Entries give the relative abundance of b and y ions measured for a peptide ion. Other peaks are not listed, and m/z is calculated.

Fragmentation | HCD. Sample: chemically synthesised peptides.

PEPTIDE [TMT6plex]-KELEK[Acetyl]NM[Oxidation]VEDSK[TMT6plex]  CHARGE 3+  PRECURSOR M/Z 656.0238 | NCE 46
1013.583|6 b6+
899.540|9 b5+
806.446|18 y5+
729.434|53 b4+
707.377|49 y4+
600.392|40 b3+
578.335|48 y3+
487.308|100 b2+
463.308|97 y2+
450.274|3 b5++
376.276|46 y1+

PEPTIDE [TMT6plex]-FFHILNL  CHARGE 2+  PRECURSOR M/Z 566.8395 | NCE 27
887.534|21 b5+
774.450|37 b4+
661.366|55 b3+
524.307|7 b2+
501.292|84 b6++
472.313|3 y4+
444.271|61 b5++
387.729|100 b4++
359.229|17 y3+
246.145|29 y2+
132.102|2 y1+

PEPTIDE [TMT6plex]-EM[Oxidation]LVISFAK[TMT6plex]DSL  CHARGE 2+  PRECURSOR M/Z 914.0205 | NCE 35
1608.907|22 b10+
1468.828|3 y11+
1321.793|18 y10+
1208.709|40 y9+
1136.622|8 b8+
1109.640|77 y8+
1065.585|9 b7+
996.556|100 y7+
918.517|11 b6+
909.524|34 y6+
848.473|10 b11++
831.485|22 b5+
804.957|51 b10++
762.456|30 y5+
747.444|16 b9++
718.401|40 b4+
691.419|32 y4+
619.332|23 b3+
555.324|48 y8++
506.248|22 b2+
359.213|64 b1+

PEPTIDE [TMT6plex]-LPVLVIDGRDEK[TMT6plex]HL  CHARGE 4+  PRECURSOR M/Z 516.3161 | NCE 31
762.441|20 y11++
751.528|13 b5+
705.899|67 y10++
656.365|100 y9++
652.460|54 b4+
644.387|7 b13+++
599.823|56 y8++
598.701|9 b12+++
574.003|2 y13+++
542.309|32 y7++
539.375|66 b3+
508.630|5 y11+++
470.935|14 y10+++
440.307|3 b2+
437.912|13 y9+++
378.234|3 y4++
361.875|6 y7+++
343.254|28 b1+
313.713|2 y3++
269.161|2 y2+
132.102|3 y1+

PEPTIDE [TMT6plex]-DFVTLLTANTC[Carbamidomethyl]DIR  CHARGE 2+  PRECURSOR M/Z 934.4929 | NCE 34
1580.783|5 b12+
1523.789|4 y13+
1376.720|5 y12+
1277.652|14 y11+
1204.677|2 b9+
1176.604|7 y10+
1090.635|3 b8+
1063.520|12 y9+
1019.597|7 b7+
950.436|17 y8+
918.550|23 b6+
849.388|8 y7+
805.466|25 b5+
778.351|4 y6+
692.382|23 b4+
664.308|2 y5+
591.334|32 b3+
563.261|1 y4+
492.266|29 b2+
403.230|3 y3+
345.197|32 b1+
288.203|100 y2+
175.119|16 y1+

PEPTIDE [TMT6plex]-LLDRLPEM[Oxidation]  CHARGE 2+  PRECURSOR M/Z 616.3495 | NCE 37
1066.646|6 b7+
889.445|19 y7+
840.550|6 b5+
776.361|5 y6+
727.466|13 b4+
661.334|13 y5+
571.365|100 b3+
533.827|79 b7++
469.305|13 b6++
456.338|31 b2+
420.779|29 b5++
392.149|37 y3+
364.237|100 b4++
343.254|40 b1+
295.096|5 y2+
166.053|16 y1+

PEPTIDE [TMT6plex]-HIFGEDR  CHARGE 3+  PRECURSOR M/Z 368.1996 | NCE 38
623.278|20 y5+
480.313|10 b2+
476.210|32 y4+
419.188|3 y3+
367.229|100 b1+
290.146|26 y2+
184.118|10 b1++
175.119|36 y1+

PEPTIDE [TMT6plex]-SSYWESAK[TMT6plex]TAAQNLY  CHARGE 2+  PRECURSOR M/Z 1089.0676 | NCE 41
1397.747|6 b8+
1040.489|22 b7+
969.452|39 b6+
941.989|13 b13++
884.967|18 b12++
882.419|61 b5+
820.938|33 b11++
785.419|50 b10++
753.377|37 b4+
749.901|49 b9++
699.377|51 b8++
567.298|94 b3+
404.234|100 b2+
317.202|70 b1+
295.165|7 y2+
182.081|4 y1+

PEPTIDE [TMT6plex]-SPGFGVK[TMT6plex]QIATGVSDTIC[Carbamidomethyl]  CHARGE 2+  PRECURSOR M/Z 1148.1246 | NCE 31
1521.814|1 y12+
1443.872|4 b10+
1372.835|8 b9+
1259.751|6 b8+
1164.557|1 y11+
1131.693|7 b7+
1059.104|60 b17++
1002.562|82 b16++
990.027|18 y17++
952.038|100 b15++
923.414|4 y9+
894.525|21 b14++
852.377|4 y8+
851.009|57 b13++
801.474|26 b12++
774.435|7 b6+
772.964|26 b11++
751.329|3 y7+
722.440|27 b10++
686.921|27 b9++
675.366|5 b5+
618.345|9 b4+
595.239|3 y5+
471.276|4 b3+
393.180|1 y3+
317.202|47 b1+
292.133|5 y2+
179.048|11 y1+

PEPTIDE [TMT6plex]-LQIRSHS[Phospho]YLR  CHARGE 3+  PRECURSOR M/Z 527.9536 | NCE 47
584.397|12 b3+
482.798|12 b6++
471.313|72 b2+
451.266|14 y3+
414.269|5 b5++
370.753|18 b4++
343.254|46 b1+
288.203|9 y2+
175.119|100 y1+

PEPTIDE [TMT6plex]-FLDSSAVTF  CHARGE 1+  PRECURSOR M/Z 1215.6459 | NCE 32
1050.567|23 b8+
949.519|69 b7+
850.451|100 b6+
779.414|54 b5+
692.382|27 b4+
605.350|81 b3+
490.323|18 b2+
377.239|25 b1+
267.134|2 y2+

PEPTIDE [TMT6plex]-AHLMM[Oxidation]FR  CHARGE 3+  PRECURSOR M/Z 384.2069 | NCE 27
713.347|4 y5+
682.391|1 b4+
600.263|23 y4+
551.350|11 b3+
469.223|17 y3+
438.266|100 b2+
425.707|1 y6++
415.217|4 b5++
357.177|3 y5++
341.699|5 b4++
322.187|7 y2+
301.207|19 b1+
300.635|2 y4++
276.179|20 b3++
219.637|30 b2++
175.119|5 y1+

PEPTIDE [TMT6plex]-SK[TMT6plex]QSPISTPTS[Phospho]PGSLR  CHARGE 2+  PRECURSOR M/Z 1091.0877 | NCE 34
1287.767|9 b8+
1186.720|6 b7+
1099.688|7 b6+
894.408|4 y8+
889.551|17 b4+
802.519|12 b3+
674.460|9 b2+
644.387|2 b8++
529.309|100 y5+
432.257|1 y4+
375.235|6 y3+
317.202|3 b1+
288.203|6 y2+
175.119|18 y1+